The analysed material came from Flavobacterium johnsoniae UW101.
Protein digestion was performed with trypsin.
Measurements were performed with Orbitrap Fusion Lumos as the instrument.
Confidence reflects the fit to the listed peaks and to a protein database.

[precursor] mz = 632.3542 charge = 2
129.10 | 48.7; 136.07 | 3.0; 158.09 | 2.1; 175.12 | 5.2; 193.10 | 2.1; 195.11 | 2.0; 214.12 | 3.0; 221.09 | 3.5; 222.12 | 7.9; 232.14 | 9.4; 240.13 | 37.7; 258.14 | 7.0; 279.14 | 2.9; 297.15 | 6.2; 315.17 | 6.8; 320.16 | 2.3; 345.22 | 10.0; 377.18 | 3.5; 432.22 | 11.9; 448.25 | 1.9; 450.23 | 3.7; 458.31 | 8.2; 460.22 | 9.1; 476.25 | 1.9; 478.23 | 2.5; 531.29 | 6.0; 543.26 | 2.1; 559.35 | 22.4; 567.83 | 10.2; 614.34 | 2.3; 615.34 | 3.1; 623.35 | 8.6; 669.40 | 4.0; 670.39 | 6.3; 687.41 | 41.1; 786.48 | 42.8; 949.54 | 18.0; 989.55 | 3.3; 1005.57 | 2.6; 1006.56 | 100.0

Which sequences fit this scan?
EKGYVQTILGR
Conf.: 0.99

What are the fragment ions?
| m/z | ion |
|---|---|
| 175.12 | y1+ |
| 232.14 | y2+ |
| 345.22 | y3+ |
| 458.31 | y4+ |
| 559.35 | y5+ |
| 687.41 | y6+ |
| 786.48 | y7+ |
| 949.54 | y8+ |
| 1006.56 | y9+ |
| 567.83 | y10++ |
| 258.14 | b2+ |
| 315.17 | b3+ |
| 478.23 | b4+ |
| 158.09 | y1-NH3+ |
| 669.40 | y6-H2O+ |
| 670.39 | y6-NH3+ |
| 989.55 | y9-NH3+ |
| 240.13 | b2-H2O+ |
| 297.15 | b3-H2O+ |
| 460.22 | b4-H2O+ |
| 450.23 | a4+ |
| 623.35 | precursor-H2O++ |
| 193.10 | internal GY-CO |
| 221.09 | internal GY |
| 320.16 | internal GYV |
| 448.25 | internal KGYV |
| 136.07 | imm(Y) |

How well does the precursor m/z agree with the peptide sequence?
From the calculated m/z, 632.3564, an error of -3.5 ppm follows.